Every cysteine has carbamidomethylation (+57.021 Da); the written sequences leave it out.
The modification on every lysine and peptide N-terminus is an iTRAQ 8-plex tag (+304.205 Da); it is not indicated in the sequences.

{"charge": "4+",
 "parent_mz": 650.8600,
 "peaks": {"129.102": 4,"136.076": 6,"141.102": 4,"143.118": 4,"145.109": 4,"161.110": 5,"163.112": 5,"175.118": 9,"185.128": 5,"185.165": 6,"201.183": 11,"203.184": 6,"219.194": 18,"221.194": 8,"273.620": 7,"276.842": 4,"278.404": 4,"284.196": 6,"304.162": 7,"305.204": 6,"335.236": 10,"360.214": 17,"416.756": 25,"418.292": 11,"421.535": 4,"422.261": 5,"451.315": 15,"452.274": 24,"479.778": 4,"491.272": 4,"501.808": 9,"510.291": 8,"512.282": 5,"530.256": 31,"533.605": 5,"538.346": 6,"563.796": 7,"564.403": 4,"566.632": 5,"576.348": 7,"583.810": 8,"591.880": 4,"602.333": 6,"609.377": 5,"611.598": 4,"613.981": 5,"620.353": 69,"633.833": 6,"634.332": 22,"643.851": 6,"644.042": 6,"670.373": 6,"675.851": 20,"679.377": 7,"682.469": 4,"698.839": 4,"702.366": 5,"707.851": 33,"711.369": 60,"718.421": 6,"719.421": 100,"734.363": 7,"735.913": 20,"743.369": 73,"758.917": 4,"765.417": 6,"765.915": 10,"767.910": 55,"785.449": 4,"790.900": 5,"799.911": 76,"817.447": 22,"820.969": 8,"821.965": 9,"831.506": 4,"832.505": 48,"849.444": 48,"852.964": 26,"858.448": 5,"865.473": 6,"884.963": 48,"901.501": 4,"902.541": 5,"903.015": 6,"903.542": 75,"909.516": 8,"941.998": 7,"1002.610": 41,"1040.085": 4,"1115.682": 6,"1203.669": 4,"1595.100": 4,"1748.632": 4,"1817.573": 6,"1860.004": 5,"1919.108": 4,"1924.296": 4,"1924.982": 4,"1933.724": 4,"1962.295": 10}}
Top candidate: LSDVLAVLAM[Oxidation]TM[Oxidation]GKPEER
Est. probability: 0.99
Mods: oxidation on M10 and oxidation on M12
Calculated monoisotopic mass: 2599.4175 Da
Bond coverage: 14 of 17
Measured neutral mass: 2599.411 Da
Residues the ladder does not order: S2-D3, G13-K14, P15-E16
Matched peaks: y1 (175.118) | LA internal (185.128) | VLA internal (284.196) | y2 (304.162) | b1 (418.292) | y6(2+) (510.291) | y4 (530.256) | y11(3+) (533.605) | y12(3+) (566.632) | y7(2+) (583.810) | y8-CH4SO(2+) (602.333) | b3 (620.353) | y8(2+) (634.332) | y9-CH4SO(2+) (675.851) | y9-H2O(2+) (698.839) | y9(2+) (707.851) | y10-CH4SO(2+) (711.369) | b4 (719.421) | y10-H2O(2+) (734.363) | y10(2+) (743.369) | y11-CH4SO(2+) (767.910) | y11-H2O(2+) (790.900) | y11(2+) (799.911) | y12-CH4SO(2+) (817.447) | b5 (832.505) | y12(2+) (849.444) | y13-CH4SO(2+) (852.964) | y13(2+) (884.963) | b6 (903.542) | b7 (1002.610) | y8-CH4SO (1203.669)

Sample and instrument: The sample comes from Phaeodactylum tricornutum. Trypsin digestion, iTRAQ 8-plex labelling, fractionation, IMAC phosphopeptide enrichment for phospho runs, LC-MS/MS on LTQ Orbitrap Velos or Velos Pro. Experimental condition: material: cells; fraction: fraction 3. What were the spectra measured on? LTQ Orbitrap Velos.